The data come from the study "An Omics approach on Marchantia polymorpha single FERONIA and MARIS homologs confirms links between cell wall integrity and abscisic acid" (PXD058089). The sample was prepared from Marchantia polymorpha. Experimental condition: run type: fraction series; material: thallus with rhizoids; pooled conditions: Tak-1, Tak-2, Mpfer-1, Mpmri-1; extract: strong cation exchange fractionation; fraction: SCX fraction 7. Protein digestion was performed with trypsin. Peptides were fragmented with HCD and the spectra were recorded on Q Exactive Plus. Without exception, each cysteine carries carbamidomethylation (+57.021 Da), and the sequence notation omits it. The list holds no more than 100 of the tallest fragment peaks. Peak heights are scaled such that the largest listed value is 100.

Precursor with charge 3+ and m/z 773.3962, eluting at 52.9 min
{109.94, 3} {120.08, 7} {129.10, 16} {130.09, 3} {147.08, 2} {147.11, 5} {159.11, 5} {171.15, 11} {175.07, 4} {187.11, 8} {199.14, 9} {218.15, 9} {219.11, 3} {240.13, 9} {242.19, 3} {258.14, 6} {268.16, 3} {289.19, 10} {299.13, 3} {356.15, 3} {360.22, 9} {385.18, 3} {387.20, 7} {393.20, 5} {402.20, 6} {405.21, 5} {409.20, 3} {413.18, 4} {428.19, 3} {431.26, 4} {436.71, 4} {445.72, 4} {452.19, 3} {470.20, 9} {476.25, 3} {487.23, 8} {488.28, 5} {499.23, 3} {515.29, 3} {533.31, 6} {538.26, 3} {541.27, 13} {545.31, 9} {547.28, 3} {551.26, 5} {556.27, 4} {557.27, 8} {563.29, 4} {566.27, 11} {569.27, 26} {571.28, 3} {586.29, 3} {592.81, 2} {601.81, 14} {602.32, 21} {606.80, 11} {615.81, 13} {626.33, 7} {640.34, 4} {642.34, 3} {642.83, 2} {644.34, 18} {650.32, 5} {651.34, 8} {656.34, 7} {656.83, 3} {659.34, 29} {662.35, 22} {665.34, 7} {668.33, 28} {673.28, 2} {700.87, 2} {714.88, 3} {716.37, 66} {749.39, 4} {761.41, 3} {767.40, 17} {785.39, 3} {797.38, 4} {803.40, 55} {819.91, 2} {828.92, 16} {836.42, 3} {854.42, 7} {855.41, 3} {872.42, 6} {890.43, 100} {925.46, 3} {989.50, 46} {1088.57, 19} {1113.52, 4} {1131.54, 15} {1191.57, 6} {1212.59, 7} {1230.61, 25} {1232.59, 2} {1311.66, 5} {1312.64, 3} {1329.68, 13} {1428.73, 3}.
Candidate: EKFASVPSGGGGGVVVSSGGGGGAAAAK (0.99)
Modifications: none
Formula: C98H160N30O35
Theoretical neutral mass: 2317.1662 Da
Matched intensity: 76%
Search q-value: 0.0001
From protein: Uncharacterized protein (AXG93_2145s1470, A0A176VYG5)
Precursor neutral mass: 2317.167 Da
Order taken from the database: E1-K2, P7-G11
Annotation: imm F at 120.08, y1-H2O at 129.10, y1-NH3 at 130.09, internal SS-CO at 147.08, y1 at 147.11, internal SV-CO at 159.11, internal VV-CO at 171.15, internal SS at 175.07, internal SV at 187.11, internal VV at 199.14, y2 at 218.15, internal FA at 219.11, b2-H2O at 240.13, b2 at 258.14, y3 at 289.19, internal PSGG at 299.13, internal PSGGG at 356.15, y4 at 360.22, b3-H2O at 387.20, y11-H2O 2+ at 393.20, y11 2+ at 402.20, b3 at 405.21, internal PSGGGG at 413.18, y5 at 431.26, y12-H2O 2+ at 436.71, y12 2+ at 445.72, b4 at 476.25, y6 at 488.28, y7 at 545.31, b13-H2O 2+ at 557.27, b5 at 563.29, b13 2+ at 566.27, y8 at 602.32, b14-H2O 2+ at 606.80, b14 2+ at 615.81, y17-H2O 2+ at 642.34, y17-NH3 2+ at 642.83, b6-H2O at 644.34, y17 2+ at 651.34, b15-H2O 2+ at 656.34, b15-NH3 2+ at 656.83, y9 at 659.34, b6 at 662.35, b15 2+ at 665.34, b16 2+ at 714.88, y10 at 716.37, b17-H2O 2+ at 749.39, y11-H2O at 785.39, y11 at 803.40, y22-H2O 2+ at 819.91, y22 2+ at 828.92, y12-H2O at 872.42, y12 at 890.43, y13 at 989.50, y14 at 1088.57, b13-H2O at 1113.52, b13 at 1131.54, b14-H2O at 1212.59, b14 at 1230.61, b15-H2O at 1311.66, b15-NH3 at 1312.64, b15 at 1329.68